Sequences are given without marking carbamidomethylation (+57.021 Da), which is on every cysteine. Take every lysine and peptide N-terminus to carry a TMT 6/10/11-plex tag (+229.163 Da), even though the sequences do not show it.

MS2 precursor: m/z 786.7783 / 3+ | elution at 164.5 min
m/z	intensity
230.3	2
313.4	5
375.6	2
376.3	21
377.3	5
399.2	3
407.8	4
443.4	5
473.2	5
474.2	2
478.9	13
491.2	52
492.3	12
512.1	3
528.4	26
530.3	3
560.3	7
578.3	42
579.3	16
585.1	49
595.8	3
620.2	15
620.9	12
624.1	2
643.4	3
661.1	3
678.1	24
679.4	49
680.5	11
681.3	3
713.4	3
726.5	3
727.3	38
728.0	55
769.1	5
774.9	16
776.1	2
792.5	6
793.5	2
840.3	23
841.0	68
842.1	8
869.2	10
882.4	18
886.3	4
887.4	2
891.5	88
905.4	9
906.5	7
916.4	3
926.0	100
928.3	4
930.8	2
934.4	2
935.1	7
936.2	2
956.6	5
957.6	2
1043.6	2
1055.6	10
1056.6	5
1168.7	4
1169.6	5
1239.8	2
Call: GTPAEEAAVIADVLITSDK
Est. probability: 0.99
Other contenders: none
Modifications: only the fixed ones
Calculated monoisotopic mass: 2357.3096 Da
Precursor mass error: +1.5 ppm
Share of listed intensity explained: 62%
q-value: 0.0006
Precursor neutral mass: 2357.313 Da
Cleavage: one end was not made by the enzyme
Assigned peaks: b16++ (891.5), y2 (491.2), b10++ (585.1), y4 (679.4), y3 (578.3), b13++ (727.3), b9++ (528.4), b12++ (678.1), b15++ (840.3), y1 (376.3), b16-H2O++ or b16-NH3++ (882.4), b14-H2O++ (774.9), y3 13C (579.3), b11++ (620.2), b8++ (478.9), y2 13C (492.3), y4 13C (680.5), b9 (1055.6), y6 (905.4), y5 (792.5), b9 13C (1056.6), y2-H2O (473.2), b8 (956.6), y1 13C (377.3), b10 (1168.7), y9++ (595.8), y5 13C (793.5), b8 13C (957.6), b11 (1239.8), y2-H2O 13C (474.2)

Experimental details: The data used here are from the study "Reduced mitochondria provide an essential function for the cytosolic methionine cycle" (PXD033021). Species: Paratrimastix pyriformis. Conditions of this sample: material: cells; tmt channels: differential centrifugation subcellular fractions (LOPIT). Cleaved with trypsin. How were the spectra acquired? On Orbitrap Fusion, using CID. MS2 resolution: low (0.5 m/z tolerance).